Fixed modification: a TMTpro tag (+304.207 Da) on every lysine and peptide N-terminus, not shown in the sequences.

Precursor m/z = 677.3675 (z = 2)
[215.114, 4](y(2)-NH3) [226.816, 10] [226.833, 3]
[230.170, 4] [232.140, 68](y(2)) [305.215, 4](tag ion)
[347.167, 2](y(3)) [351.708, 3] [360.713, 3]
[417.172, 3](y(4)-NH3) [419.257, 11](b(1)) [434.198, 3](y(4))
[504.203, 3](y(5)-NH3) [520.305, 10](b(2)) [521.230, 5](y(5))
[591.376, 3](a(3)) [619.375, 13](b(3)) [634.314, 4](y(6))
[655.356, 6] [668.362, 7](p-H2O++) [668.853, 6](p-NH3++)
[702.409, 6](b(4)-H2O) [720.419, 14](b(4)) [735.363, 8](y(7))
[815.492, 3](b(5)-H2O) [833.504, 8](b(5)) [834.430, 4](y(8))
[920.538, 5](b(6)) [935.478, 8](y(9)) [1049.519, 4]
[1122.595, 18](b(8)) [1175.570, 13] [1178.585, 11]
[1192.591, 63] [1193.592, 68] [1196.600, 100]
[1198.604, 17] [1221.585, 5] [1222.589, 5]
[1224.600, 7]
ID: NTVTISSDGR, very high, 99%
Modifications: only the fixed ones; Chemical formula: C49[13C]7H97N15[15N]2O21; Mass error: -1.2 ppm; Intensity explained: 40%; Protein: Membrane-bound lytic murein transglycosylase D (mltD, Q6MNV5); Residues: 399-408; Taxon: Bdellovibrio bacteriovorus; Precursor neutral mass: 1352.720 Da

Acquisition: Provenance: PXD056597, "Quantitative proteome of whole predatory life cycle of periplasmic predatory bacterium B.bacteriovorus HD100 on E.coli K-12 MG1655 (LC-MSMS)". Sampled organism(s): Bdellovibrio bacteriovorus HD100. The proteins were cleaved with trypsin. Instrument = Orbitrap Fusion Lumos.